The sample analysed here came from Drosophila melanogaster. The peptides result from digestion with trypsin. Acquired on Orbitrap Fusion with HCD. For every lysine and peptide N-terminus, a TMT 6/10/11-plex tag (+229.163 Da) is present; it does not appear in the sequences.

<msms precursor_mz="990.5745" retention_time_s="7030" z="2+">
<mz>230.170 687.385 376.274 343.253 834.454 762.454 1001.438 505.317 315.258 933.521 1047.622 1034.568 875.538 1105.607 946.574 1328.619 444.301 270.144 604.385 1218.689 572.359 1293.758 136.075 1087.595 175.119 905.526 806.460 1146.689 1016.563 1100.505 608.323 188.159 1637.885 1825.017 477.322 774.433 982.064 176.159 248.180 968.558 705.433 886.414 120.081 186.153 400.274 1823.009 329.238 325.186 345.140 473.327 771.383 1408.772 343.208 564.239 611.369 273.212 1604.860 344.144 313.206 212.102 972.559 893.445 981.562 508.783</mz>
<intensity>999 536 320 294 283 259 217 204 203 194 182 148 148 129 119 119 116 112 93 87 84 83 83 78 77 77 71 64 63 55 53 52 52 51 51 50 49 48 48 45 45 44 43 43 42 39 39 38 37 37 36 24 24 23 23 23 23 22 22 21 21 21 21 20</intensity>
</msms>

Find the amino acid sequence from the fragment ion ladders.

The precursor ion at m/z 990.5745 carries charge 2+, so its neutral mass is 1979.134 Da.

The y series is read from the C-terminus and starts from water plus a proton (19.018):
y1 376.274: +357.256 = K(+229.16)
y2 505.317: +129.043 = E
y3 604.385: +99.068 = V
y4 705.433: +101.048 = T
y5 762.454: +57.021 = G
y6 875.538: +113.084 = L/I
y7 946.574: +71.036 = A
y8 1047.622: +101.048 = T
y9 1146.689: +99.067 = V
y10 1293.758: +147.069 = F
y11 1408.772: +115.014 = D
y13 1637.885: +229.113 = a gap, perhaps Q + T
MH+ exceeds the last y ion by 342.26, corresponding to L/I with the terminal +229.16

b series (read from the N-terminus; start 1.007, a proton):
b1 343.253: +342.246 = L/I with the terminal +229.16
b2 444.301: +101.048 = T
b3 572.359: +128.058 = Q
b4 687.385: +115.026 = D
b5 834.454: +147.069 = F
b6 933.521: +99.067 = V
b7 1034.568: +101.047 = T
b8 1105.607: +71.039 = A
b9 1218.689: +113.082 = L/I
b ion 1604.860: +386.171 = a gap, not read here
Gap from the last b ion to MH+ - H2O: 357.27 = K(+229.16)

The matching sequence is ITQDFVTALGTVEK, which has a calculated mass of 1979.134 Da. Caveat: nothing in these steps tells L from I.

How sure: very high, 99%
Peak labels: [(376.274, "y1"), (505.317, "y2"), (604.385, "y3"), (705.433, "y4"), (762.454, "y5"), (875.538, "y6"), (946.574, "y7"), (1047.622, "y8"), (1146.689, "y9"), (1293.758, "y10"), (1408.772, "y11"), (1637.885, "y13"), (343.253, "b1"), (444.301, "b2"), (572.359, "b3"), (687.385, "b4"), (834.454, "b5"), (933.521, "b6"), (1034.568, "b7"), (1105.607, "b8"), (1218.689, "b9"), (1604.860, "b13"), (1016.563, "b7-H2O"), (1087.595, "b8-H2O"), (315.258, "a1"), (806.460, "a5"), (905.526, "a6"), (981.562, "prec-H2O++"), (982.064, "prec-NH3++"), (345.140, "int TQD"), (120.081, "immonium F"), (230.170, "cleaved tag")]